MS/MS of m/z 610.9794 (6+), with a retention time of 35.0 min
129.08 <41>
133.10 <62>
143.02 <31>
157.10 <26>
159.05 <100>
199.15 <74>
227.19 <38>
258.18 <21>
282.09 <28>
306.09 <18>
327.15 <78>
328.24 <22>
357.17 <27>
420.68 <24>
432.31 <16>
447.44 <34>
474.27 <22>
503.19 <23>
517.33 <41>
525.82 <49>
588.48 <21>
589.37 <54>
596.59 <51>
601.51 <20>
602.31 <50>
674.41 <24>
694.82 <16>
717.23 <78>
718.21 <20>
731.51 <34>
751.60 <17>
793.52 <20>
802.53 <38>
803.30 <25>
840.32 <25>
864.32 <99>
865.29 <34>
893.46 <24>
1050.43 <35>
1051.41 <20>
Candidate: unidentified
Observed mass: 3659.833 Da

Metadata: Protease: trypsin. How were the spectra acquired? On Orbitrap Fusion, using HCD. Expect fragment mass errors of up to 0.5 m/z.